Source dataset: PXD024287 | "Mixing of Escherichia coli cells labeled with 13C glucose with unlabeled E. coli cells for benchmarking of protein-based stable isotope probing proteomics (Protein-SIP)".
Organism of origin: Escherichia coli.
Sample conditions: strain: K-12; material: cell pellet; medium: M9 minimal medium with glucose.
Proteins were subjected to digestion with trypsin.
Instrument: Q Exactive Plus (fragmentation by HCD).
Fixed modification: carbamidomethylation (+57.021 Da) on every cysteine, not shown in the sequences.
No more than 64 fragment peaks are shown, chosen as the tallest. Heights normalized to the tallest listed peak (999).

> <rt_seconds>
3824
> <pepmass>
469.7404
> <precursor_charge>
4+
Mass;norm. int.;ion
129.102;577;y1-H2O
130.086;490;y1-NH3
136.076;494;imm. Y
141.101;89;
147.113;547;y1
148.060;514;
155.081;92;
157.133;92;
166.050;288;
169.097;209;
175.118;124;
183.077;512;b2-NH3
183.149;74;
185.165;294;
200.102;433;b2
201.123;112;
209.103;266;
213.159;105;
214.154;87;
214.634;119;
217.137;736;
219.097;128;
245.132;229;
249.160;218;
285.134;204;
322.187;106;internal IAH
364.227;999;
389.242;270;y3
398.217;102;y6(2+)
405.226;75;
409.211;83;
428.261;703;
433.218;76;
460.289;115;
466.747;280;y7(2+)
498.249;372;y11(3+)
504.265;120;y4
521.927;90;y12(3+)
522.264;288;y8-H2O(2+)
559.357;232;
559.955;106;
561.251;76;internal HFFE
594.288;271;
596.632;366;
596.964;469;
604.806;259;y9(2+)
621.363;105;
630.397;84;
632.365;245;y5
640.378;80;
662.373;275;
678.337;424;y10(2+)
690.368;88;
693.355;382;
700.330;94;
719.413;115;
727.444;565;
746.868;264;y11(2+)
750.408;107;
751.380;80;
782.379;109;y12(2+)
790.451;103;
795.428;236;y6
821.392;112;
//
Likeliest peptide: AQIAHFFEHYKDLEK
Assignment confidence: very high
Modified residues: none; Formula: C88H126N22O24; Matched intensity: 39%; Taxon: Escherichia coli; Observed mass: 1874.932 Da
Apparently also in the isolation window: VLPAVVSVR (2+), giving y1 175.12, b2 213.16, y4 460.29, y5 559.36, y6 630.40, y7 727.44